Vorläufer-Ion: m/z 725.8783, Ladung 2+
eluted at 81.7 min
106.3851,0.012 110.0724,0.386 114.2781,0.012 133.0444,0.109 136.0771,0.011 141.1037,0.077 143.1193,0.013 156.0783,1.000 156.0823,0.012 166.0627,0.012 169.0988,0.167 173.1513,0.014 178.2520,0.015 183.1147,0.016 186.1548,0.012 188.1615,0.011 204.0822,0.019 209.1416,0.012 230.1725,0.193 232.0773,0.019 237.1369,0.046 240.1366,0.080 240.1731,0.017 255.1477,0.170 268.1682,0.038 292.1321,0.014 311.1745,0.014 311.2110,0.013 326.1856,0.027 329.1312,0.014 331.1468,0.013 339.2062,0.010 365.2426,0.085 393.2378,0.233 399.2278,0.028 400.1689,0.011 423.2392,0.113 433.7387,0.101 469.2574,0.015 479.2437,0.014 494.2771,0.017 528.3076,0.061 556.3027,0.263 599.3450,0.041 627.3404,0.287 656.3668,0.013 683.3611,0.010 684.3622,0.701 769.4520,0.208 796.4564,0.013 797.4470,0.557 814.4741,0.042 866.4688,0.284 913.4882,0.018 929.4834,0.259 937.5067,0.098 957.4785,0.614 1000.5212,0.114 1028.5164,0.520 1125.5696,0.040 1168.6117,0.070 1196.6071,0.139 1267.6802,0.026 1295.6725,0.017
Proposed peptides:
1. (tmt)-YYAGLC(cam)APAVH [confident]
PTMs: a TMT 6/10/11-plex tag on the N-terminus and carbamidomethylation on C6
Calculated mass: 1449.7278 Da
Precursor mass error: +9.8 ppm
Matched intensity: 89%
Bonds covered: 10 of 10
Source protein: Urocanate reductase (Dhaf_4309, B8FUP4)
Precursor neutral mass: 1449.742 Da
Specificity: one end was not made by the enzyme
Residues whose order the peaks leave open: none
Annotation:
110.0724 immonium H
133.0444 immonium C(cam)
136.0771 immonium Y
141.1037 internal AP-CO
156.0783 y1
169.0988 internal AP
204.0822 internal C(cam)A-CO
230.1725 cleaved tag
232.0773 internal C(cam)A
237.1369 y2-H2O
240.1366 internal APA
255.1477 y2
268.1682 internal PAV
292.1321 internal YAG
326.1856 y3
329.1312 internal C(cam)AP
331.1468 internal GLC(cam)
339.2062 internal APAV
365.2426 a1
393.2378 b1
400.1689 internal C(cam)APA
423.2392 y4
494.2771 y5
528.3076 a2
556.3027 b2
599.3450 a3
627.3404 b3
656.3668 a4
684.3622 b4
769.4520 a5
797.4470 b5
929.4834 a6
957.4785 b6
1000.5212 a7
1028.5164 b7
1125.5696 b8
1168.6117 a9
1196.6071 b9
1267.6802 a10
1295.6725 b10

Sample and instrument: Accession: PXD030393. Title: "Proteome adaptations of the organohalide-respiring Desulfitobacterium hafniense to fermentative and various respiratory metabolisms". The biological source of the sample is Desulfitobacterium hafniense DCB-2. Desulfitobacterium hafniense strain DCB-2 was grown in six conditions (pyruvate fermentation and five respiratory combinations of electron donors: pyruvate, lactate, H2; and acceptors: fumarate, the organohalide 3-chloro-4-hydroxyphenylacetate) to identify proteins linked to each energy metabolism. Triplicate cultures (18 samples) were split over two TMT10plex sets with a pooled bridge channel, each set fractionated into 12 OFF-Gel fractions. Experimental condition: strain: DCB-2; material: cells; extract: OFF-Gel peptide fraction; fraction: 10. Protease for the digest: trypsin. Mass spectrometer: Orbitrap Fusion Lumos. Fragmentation method: HCD.